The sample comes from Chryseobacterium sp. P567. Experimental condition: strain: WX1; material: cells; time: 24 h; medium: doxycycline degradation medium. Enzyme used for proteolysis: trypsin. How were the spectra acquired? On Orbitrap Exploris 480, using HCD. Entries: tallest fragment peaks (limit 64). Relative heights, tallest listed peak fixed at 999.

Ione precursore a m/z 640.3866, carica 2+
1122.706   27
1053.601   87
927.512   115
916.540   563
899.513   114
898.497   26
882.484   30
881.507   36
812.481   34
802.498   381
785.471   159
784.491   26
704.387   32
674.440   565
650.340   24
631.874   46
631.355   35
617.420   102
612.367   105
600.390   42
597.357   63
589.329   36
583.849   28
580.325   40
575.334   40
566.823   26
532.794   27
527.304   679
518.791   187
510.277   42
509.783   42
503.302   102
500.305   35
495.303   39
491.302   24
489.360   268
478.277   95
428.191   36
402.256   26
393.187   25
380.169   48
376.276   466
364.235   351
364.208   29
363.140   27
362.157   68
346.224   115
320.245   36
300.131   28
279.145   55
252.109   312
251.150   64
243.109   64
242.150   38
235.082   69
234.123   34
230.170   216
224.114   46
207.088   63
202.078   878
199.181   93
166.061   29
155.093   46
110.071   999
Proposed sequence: LIHNQGQIK[+229.1629] (99%)
Modifications: a TMT 6/10/11-plex tag on K9 | Mass error: -1.9 ppm | Share of listed intensity explained: 73% | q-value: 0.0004 | Observed mass: 1278.759 Da | Residues the ladder does not order: none
Assigned peaks:
376.276	y1
489.360	y2
617.420	y3
674.440	y4
802.498	y5
916.540	y6
1053.601	y7
527.304	y7++
583.849	y8++
364.235	b3
478.277	b4
600.390	y3-NH3
785.471	y5-NH3
899.513	y6-NH3
518.791	y7-NH3++
575.334	y8-NH3++
346.224	b3-H2O
199.181	a2
631.874	parent-NH3++
224.114	internal HN-CO
242.150	internal QI
243.109	internal NQ
251.150	internal IH
252.109	internal HN
300.131	internal NQG
380.169	internal HNQ
428.191	internal NQGQ
110.071	imm(H)
230.170	tag ion